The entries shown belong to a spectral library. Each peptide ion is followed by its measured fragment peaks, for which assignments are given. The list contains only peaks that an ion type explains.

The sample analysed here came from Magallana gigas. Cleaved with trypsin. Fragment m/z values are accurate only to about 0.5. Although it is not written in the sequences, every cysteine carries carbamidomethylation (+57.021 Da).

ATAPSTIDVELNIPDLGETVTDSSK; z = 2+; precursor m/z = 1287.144
picco 537.45: 21 = y5+
picco 737.55: 29 = y7+
picco 838.54: 41 = b9-H2O+
picco 839.44: 19 = b9-H2O+ isotope
picco 923.43: 88 = y9+
picco 924.37: 45 = y9+ isotope
picco 967.60: 33 = b10-H2O+
picco 968.55: 17 = b10-H2O+ isotope
picco 1036.53: 58 = y10+
picco 1037.57: 32 = y10+ isotope
picco 1080.68: 43 = b11-H2O+
picco 1081.73: 18 = b11-H2O+ isotope
picco 1098.49: 26 = b11+
picco 1151.63: 41 = y11+
picco 1165.88: 181 = y22++
picco 1194.68: 47 = b12-H2O+
picco 1195.55: 55 = b12-NH3+
picco 1196.69: 22 = b12-NH3+ isotope
picco 1201.22: 41 = y23++
picco 1212.71: 37 = b12+
picco 1213.80: 16 = b12+ isotope
picco 1230.66: 23 = y12-H2O+
picco 1248.61: 1000 = y12+
picco 1249.60: 598 = y12+ isotope
picco 1307.68: 105 = b13-H2O+
picco 1325.69: 164 = b13+
picco 1326.79: 86 = b13+ isotope
picco 1361.71: 170 = y13+
picco 1362.66: 94 = y13+ isotope
picco 1475.75: 165 = y14+
picco 1476.84: 109 = y14+ isotope
picco 1588.89: 105 = y15+
picco 1589.82: 99 = y15+ isotope
picco 1717.84: 89 = y16+
picco 1718.86: 100 = y16+ isotope
picco 1817.05: 51 = y17+
picco 1818.00: 59 = y17+ isotope
P(correct): 0.99

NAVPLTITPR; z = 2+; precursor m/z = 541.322
picco 257.21: 27 = a3+
picco 272.26: 32 = y2+
picco 285.26: 308 = b3+
picco 373.31: 28 = y3+
picco 486.39: 21 = y4+
picco 531.90: 243 = precursor-H2O++
picco 709.55: 39 = b7+
picco 797.52: 1000 = y7+
picco 810.50: 20 = b8+
picco 896.60: 27 = y8+
P(correct): 0.98

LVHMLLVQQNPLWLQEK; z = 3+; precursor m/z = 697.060
picco 404.25: 139 = y3+
picco 457.44: 414 = y7++
picco 467.85: 126 = b8++
picco 514.51: 173 = y8++
picco 517.36: 351 = y4+
picco 518.33: 124 = y4+ isotope
picco 532.02: 224 = b9++
picco 576.36: 128 = b5-H2O+
picco 578.46: 154 = y9++
picco 589.06: 813 = b10++
picco 637.41: 154 = b11++
picco 642.32: 205 = y10++
picco 703.41: 257 = y5+
picco 704.45: 130 = y5+ isotope
picco 748.56: 116 = y12++
picco 787.14: 365 = b13++
picco 806.52: 358 = b7+
picco 807.56: 189 = b7+ isotope
picco 843.68: 293 = b14++
picco 870.69: 120 = y14++
picco 907.68: 222 = b15++
picco 913.51: 1000 = y7+
picco 914.55: 518 = y7+ isotope
picco 934.50: 213 = b8+
picco 935.58: 118 = b8+ isotope
picco 1027.53: 258 = y8+
picco 1028.50: 190 = y8+ isotope
P(correct): 0.99

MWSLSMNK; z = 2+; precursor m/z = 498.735
picco 159.13: 22 = imm. W
picco 290.18: 215 = a2+
picco 318.19: 392 = b2+
picco 392.26: 27 = y3+
picco 405.19: 92 = b3+
picco 479.27: 134 = y4+
picco 489.79: 749 = precursor-H2O++
picco 518.21: 30 = b4+
picco 592.18: 122 = y5+
picco 593.36: 42 = y5+ isotope
picco 661.40: 87 = y6-H2O+
picco 679.31: 1000 = y6+
picco 680.36: 260 = y6+ isotope
picco 847.41: 21 = y7-H2O+
picco 865.39: 163 = y7+
picco 866.46: 62 = y7+ isotope
P(correct): 0.99

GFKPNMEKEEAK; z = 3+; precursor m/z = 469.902
picco 147.18: 41 = y1+
picco 177.16: 89 = a2+
picco 218.21: 229 = y2+
picco 476.20: 42 = y4+
picco 538.42: 1000 = y9++
picco 595.82: 513 = b10++
picco 602.57: 663 = y10++
picco 604.46: 119 = y5+
picco 605.43: 42 = y5+ isotope
picco 631.53: 126 = b11++
picco 675.32: 77 = b6+
picco 804.46: 71 = b7+
P(correct): 0.99

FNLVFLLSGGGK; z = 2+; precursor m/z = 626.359
picco 261.21: 47 = y3+
picco 262.18: 200 = b2+
picco 375.29: 259 = b3+
picco 405.32: 292 = y5+
picco 446.30: 105 = a4+
picco 457.37: 64 = b4-NH3+
picco 474.30: 281 = b4+
picco 518.31: 202 = y6+
picco 593.46: 52 = a5+
picco 604.43: 113 = b5-NH3+
picco 617.43: 313 = precursor-H2O++
picco 631.41: 56 = y7+
picco 717.46: 85 = b6-NH3+
picco 734.46: 124 = b6+
picco 778.50: 1000 = y8+
picco 779.48: 103 = y8+ isotope
picco 830.55: 177 = b7-NH3+
picco 847.53: 152 = b7+
picco 877.50: 546 = y9+
picco 878.58: 94 = y9+ isotope
picco 916.47: 45 = b8-H2O+
picco 934.52: 75 = b8+
picco 990.57: 309 = y10+
P(correct): 0.99